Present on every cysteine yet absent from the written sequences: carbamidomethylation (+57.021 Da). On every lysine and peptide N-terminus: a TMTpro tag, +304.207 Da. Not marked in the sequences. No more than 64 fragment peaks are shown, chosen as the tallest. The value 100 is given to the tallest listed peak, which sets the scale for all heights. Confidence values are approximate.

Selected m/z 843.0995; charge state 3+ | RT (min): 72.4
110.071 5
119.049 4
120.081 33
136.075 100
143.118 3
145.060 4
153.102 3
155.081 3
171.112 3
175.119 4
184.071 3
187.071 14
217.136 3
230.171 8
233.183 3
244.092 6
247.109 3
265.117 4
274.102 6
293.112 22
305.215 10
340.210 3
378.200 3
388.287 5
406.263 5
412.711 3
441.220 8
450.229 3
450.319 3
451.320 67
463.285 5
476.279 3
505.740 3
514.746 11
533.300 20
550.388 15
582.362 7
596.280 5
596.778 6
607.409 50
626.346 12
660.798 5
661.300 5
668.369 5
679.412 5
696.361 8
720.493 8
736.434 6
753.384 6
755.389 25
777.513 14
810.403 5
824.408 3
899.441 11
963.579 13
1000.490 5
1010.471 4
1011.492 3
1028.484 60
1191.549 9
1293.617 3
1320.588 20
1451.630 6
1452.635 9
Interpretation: TGYESGEYEMLGEGLGVK, secure, 99%
Mods: only the fixed ones
Precursor error: -1.7 ppm
Explained intensity: 71%
Bond coverage: 15 of 17
Taxon: Homo sapiens
Annotation:
mz,ion
136.08,imm Y
143.12,int. LG-CO
145.06,int. SG
171.11,int. LG
187.07,int. GE
244.09,int. GEG
265.12,int. YE-CO
274.10,int. ESG
293.11,int. YE
305.22,intact tag
406.26,b1
451.32,y1
463.29,b2
550.39,y2
607.41,y3
626.35,b3
720.49,y4
755.39,b4
777.51,y5
824.41,b5-H2O
899.44,b6
963.58,y7
1000.49,a7
1010.47,b7-H2O
1028.48,b7
1191.55,b8
1320.59,b9
1451.63,b10
1452.64,b10 iso1

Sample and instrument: Material from Homo sapiens was analysed. Sample details: material: cells. The proteins underwent trypsin digestion. Peptides were fragmented with HCD.